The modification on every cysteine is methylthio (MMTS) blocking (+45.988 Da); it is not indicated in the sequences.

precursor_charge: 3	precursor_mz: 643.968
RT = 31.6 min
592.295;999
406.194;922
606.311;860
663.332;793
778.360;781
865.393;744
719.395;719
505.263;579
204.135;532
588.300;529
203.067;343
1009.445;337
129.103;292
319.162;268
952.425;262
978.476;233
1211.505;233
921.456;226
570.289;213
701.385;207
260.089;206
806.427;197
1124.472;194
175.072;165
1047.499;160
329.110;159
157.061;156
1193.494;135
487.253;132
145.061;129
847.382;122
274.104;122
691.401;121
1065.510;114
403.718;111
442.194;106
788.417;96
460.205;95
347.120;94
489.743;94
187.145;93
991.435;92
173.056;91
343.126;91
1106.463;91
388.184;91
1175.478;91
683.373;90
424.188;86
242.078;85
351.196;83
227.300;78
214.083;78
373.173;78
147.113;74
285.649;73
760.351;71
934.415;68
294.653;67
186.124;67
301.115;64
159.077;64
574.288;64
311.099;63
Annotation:
mz,ion
147.11,y(1) +K
204.14,y(2) +G
319.16,y(3) +D
406.19,y(4) +S
592.30,y(6) +SV
663.33,y(7) +A
778.36,y(8) +D
865.39,y(9) +S
952.43,y(10) +S
1009.45,y(11) +G
1124.47,y(12) +D
1211.51,y(13) +S
505.26,b(5)
606.31,b(6) +T
719.40,b(7) +I
806.43,b(8) +S
403.72,b(8) 2+
921.46,b(9) +D
978.48,b(10) +G
489.74,b(10) 2+
1065.51,b(11) +S
129.10,y(1)-H2O
186.12,y(2)-H2O
388.18,y(4)-H2O
574.29,y(6)-H2O
760.35,y(8)-H2O
847.38,y(9)-H2O
934.42,y(10)-H2O
991.44,y(11)-H2O
1106.46,y(12)-H2O
1193.49,y(13)-H2O
487.25,b(5)-H2O
588.30,b(6)-H2O
294.65,b(6)-H2O 2+
701.39,b(7)-H2O
351.20,b(7)-H2O 2+
788.42,b(8)-H2O
1047.50,b(11)-H2O
691.40,a(7)
145.06,GS internal
157.06,SS-H2O internal
159.08,AS internal
173.06,DG internal
175.07,SS internal
203.07,SD internal
242.08,SDG-H2O internal
260.09,SDG internal
274.10,SDA internal
347.12,SDGS internal
373.17,ISDG internal
Match: KSSTTTISDGSSDASVSDGK [0.99]
Elemental formula: C75H128N22O37
Monoisotopic mass: 1928.8811 Da
Intensity explained: 91%
Backbone bonds with an ion: 14 of 19
Peptide ends: one end was not made by the enzyme
Residues whose order the peaks leave open: K1-T5, S15-V16

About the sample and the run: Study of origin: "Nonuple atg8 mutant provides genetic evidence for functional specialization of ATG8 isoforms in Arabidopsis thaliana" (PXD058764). The analysed material came from Arabidopsis thaliana. Conditions of this sample: strain: Col-0; material: seedlings, 7-day-old; extract: streptavidin pull-down of biotinylated proteins, on-bead trypsin digest. The digestion used trypsin. The instrument in this experiment was Orbitrap Exploris 480; ions were fragmented by HCD.